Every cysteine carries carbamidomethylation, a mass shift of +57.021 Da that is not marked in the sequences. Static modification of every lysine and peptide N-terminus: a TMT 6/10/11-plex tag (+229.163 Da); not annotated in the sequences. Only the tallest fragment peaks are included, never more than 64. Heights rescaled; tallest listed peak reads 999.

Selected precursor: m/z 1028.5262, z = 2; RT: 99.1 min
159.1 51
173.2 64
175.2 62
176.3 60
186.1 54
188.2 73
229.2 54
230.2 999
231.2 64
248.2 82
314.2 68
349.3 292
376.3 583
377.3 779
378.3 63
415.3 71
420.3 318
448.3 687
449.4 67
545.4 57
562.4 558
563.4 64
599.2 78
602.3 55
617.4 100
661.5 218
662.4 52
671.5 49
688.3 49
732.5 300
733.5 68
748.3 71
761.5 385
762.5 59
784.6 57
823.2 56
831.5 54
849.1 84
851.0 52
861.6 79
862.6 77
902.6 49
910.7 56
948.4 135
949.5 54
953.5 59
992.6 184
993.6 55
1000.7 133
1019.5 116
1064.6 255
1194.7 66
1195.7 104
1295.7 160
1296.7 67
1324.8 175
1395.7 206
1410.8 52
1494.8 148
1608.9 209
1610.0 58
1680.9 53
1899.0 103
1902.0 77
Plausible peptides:
  FAPTDTSDMEAVWK	secure
Chemical formula: C87[13C]8H144N18[15N]2O28S; Intensity explained: 67%; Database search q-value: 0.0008; Residues the ladder does not order: P3-T4
What each peak is:
b1: 377.3
b2: 448.3
y1: 376.3
y2: 562.4
b5: 761.5
a2: 420.3
y4: 732.5
a1: 349.3
b8: 1064.6
y3: 661.5
y12: 1608.9
b11: 1395.7
y6: 992.6
b10: 1324.8
y9: 1295.7
b12: 1494.8
parent-H2O^2: 1019.5
b9: 1195.7
y5: 861.6
b2 isotope: 449.4
y8: 1194.7
y2 isotope: 563.4
b1 isotope: 378.3
b5 isotope: 762.5
y12 isotope: 1610.0
y6 isotope: 993.6
b7: 949.5
y13-H2O^2: 831.5
b13: 1680.9
y10: 1410.8
y3 isotope: 662.4
imm(W): 159.1

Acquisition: Sampled organism(s): Homo sapiens. The sample was digested using trypsin. For these measurements the instrument was Orbitrap Fusion and fragmentation was done by HCD. Fragment tolerance: 0.5 m/z.